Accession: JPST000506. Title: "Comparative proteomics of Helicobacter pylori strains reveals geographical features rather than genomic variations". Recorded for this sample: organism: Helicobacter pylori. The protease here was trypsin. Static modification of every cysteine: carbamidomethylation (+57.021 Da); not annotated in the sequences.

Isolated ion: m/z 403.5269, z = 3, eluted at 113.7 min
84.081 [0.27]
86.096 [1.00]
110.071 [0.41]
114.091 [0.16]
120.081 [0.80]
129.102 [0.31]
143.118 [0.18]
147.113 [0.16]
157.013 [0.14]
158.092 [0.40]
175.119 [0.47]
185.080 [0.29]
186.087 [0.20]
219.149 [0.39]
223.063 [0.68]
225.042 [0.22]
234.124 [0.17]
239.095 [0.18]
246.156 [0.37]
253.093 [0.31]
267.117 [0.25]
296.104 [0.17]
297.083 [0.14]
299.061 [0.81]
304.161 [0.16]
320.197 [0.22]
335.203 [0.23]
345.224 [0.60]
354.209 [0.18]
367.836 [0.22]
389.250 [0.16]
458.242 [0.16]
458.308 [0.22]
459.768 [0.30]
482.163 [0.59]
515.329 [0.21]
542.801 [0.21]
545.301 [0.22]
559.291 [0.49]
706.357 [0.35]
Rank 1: DHNDPN(deam)GLVAR [95%]
Modifications: deamidation on N6 | Chemical formula: C49H77N17O19 | Theoretical neutral mass: 1207.5582 Da | Explained intensity: 35% | Bond coverage: 7 of 10 | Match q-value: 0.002 | Organism: Helicobacter pylori | Neutral mass: 1207.559 Da | Order taken from the database: D1-H2, N3-D4, P5-N6
Ion assignments: 86.096 is imm(L/I), 345.224 is y3, 482.163 is b4, 175.119 is y1, 110.071 is imm(H), 158.092 is y1-NH3, 246.156 is y2, 253.093 is b2, 458.308 is y4, 515.329 is y5